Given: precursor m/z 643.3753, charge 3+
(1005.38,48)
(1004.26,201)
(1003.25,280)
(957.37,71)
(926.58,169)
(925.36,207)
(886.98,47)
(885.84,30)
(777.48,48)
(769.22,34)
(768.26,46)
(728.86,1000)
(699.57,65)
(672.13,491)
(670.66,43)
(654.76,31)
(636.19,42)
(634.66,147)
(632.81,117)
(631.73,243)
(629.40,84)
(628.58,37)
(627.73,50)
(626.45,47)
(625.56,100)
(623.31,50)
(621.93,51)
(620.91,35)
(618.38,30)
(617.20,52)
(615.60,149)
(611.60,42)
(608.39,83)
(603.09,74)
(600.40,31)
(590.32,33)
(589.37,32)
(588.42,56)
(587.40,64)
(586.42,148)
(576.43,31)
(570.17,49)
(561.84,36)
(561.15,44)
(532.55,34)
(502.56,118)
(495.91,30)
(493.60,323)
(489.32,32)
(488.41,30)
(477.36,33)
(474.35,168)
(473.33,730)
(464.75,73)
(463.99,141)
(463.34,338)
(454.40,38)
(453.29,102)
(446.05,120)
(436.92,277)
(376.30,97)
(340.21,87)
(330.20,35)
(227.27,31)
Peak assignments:
- 376.30: y1
- 473.33: y2
- 586.42: y3
- 699.57: y4
- 463.34: y6(2+)
- 446.05: b5(2+)
- 502.56: b6(2+)
- 615.60: b8(2+)
- 672.13: b9(2+)
- 728.86: b10(2+)
- 493.60: b6-H2O(2+)
- 474.35: y2+i
- 587.40: y3+i
Candidate: (tmt)-HYC(cam)VTIPEILPK(tmt), probability 99%
Modifications: a TMT 6/10/11-plex tag on the N-terminus, carbamidomethylation on C3 and a TMT 6/10/11-plex tag on K12
Elemental formula: C84[13C]8H148N18[15N]2O22S
Precursor error: +1.8 ppm
Explained intensity: 50%
Bonds covered: 6 of 11
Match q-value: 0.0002
From protein: Phosphatidylinositol 4,5-bisphosphate 3-kinase catalytic subunit alpha isoform (PIK3CA, P42336)
Position in protein: 556-567
Neutral mass: 1927.104 Da
Order taken from the database: H1-T5, P7-E8

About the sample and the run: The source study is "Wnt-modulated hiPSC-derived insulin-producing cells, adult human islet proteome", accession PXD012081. Sample: Homo sapiens. The protease used was trypsin. The instrument was Orbitrap Fusion, and the fragmentation method was CID. Fragment masses are of low resolution, good to about 0.5 m/z.